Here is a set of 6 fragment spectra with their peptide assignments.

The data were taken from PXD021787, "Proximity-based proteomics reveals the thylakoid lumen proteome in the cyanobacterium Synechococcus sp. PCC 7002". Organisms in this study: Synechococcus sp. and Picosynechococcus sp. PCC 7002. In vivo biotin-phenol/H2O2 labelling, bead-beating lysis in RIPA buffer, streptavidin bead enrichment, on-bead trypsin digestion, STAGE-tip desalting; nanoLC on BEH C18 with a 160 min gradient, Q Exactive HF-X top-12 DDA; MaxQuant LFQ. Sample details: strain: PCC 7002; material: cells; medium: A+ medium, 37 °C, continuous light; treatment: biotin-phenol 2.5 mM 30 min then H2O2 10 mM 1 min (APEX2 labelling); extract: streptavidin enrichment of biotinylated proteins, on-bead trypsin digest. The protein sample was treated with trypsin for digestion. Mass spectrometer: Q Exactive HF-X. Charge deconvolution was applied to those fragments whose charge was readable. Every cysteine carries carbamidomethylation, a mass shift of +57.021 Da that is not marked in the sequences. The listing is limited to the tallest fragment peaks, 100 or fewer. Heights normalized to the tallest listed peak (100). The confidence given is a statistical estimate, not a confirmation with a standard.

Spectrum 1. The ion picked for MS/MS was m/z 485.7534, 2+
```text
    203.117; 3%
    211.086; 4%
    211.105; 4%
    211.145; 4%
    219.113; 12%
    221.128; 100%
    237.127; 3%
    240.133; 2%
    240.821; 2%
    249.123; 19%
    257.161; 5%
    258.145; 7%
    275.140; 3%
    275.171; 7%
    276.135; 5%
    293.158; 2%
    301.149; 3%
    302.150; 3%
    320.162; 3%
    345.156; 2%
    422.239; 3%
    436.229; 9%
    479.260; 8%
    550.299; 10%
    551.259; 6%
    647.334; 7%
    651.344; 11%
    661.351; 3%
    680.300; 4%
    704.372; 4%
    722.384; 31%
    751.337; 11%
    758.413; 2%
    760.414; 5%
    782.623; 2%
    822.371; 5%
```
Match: TFATAGFQK (confidence 0.99)
Modified residues: none
Order not fixed by the main ion series: T1-F2, Q8-K9
Explained peaks: int FA at 219.113 | a2 at 221.128 | y4^2+ at 240.133 | b2 at 249.123 | y2-H2O at 257.161 | y2-NH3 at 258.145 | y2 at 275.171 | int FQ at 276.135 | int ATAG at 301.149 | b3-H2O at 302.150 | b3 at 320.162 | y3 at 422.239 | y4 at 479.260 | y5 at 550.299 | y6 at 651.344 | y7-H2O at 704.372 | y7 at 722.384

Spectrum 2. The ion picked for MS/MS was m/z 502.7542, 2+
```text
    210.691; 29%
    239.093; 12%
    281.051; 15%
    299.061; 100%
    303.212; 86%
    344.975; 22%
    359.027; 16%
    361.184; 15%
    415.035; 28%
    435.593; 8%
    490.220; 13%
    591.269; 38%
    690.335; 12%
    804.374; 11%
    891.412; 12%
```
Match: LSNVTEADR (confidence 0.99)
Modified residues: none
Order not fixed by the main ion series: A7-R9
Explained peaks: y3 at 361.184 | y4 at 490.220 | y5 at 591.269 | y6 at 690.335 | y7 at 804.374 | y8 at 891.412

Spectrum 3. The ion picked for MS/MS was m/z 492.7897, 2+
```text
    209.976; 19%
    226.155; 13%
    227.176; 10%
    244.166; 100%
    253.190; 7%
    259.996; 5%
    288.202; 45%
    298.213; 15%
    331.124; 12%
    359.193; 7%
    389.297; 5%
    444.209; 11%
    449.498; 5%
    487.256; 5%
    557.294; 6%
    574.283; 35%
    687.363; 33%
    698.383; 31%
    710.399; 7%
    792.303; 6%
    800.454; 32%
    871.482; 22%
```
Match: IAILSQDPK (confidence 0.99)
Modified residues: none
Order not fixed by the main ion series: P8-K9
Explained peaks: y2-H2O at 226.155 | int IL at 227.176 | y2 at 244.166 | b3 at 298.213 | int SQD at 331.124 | y3 at 359.193 | int LSQD at 444.209 | y4 at 487.256 | y5 at 574.283 | y6 at 687.363 | y7 at 800.454 | y8 at 871.482

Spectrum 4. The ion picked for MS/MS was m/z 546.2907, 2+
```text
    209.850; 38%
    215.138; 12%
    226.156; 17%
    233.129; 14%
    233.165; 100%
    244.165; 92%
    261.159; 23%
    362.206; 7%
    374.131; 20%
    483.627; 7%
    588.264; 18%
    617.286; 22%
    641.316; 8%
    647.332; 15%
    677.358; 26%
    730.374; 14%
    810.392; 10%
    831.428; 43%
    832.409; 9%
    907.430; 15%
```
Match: FITISNGDPK (confidence 0.90)
Modified residues: none
Order not fixed by the main ion series: F1-I2, S5-D8, P9-K10
Explained peaks: int IT at 215.138 | y2-H2O at 226.156 | a2 at 233.165 | y2 at 244.165 | b2 at 261.159 | b3 at 362.206 | int SNGD at 374.131 | y6 at 617.286 | y7 at 730.374 | y8 at 831.428

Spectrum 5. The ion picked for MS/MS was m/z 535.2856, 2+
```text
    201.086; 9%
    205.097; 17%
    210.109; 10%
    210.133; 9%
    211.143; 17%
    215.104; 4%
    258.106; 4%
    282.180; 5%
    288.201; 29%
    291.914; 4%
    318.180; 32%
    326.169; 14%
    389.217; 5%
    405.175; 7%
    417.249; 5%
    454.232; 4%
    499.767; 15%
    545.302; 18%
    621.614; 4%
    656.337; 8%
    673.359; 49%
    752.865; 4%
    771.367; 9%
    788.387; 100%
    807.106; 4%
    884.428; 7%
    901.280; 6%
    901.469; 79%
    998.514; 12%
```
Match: APLDQQEIR (confidence 0.99)
Modified residues: none
Order not fixed by the main ion series: I8-R9
Explained peaks: int PL at 211.143 | int QE at 258.106 | b3 at 282.180 | y2 at 288.201 | int PLD at 326.169 | y3 at 417.249 | y8^2+ at 499.767 | y4 at 545.302 | y5-NH3 at 656.337 | y5 at 673.359 | y6-NH3 at 771.367 | y6 at 788.387 | y7 at 901.469 | y8 at 998.514

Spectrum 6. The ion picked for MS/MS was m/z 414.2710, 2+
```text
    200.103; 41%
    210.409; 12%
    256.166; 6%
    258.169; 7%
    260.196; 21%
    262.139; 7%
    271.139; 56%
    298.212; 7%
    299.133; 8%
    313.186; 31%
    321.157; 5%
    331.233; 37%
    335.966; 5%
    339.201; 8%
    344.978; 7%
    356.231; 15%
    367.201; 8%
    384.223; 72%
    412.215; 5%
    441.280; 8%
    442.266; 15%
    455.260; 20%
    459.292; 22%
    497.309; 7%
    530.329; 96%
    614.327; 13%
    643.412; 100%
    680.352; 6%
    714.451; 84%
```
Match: LAIAQAIK (confidence 0.99)
Modified residues: none
Order not fixed by the main ion series: I7-K8
Explained peaks: int AQ at 200.103 | int AIA at 256.166 | y2 at 260.196 | int AQA at 271.139 | b3 at 298.212 | int IAQ at 313.186 | y3 at 331.233 | int AIAQ at 384.223 | y4-H2O at 441.280 | y4-NH3 at 442.266 | y4 at 459.292 | b5 at 497.309 | y5 at 530.329 | y6 at 643.412 | y7 at 714.451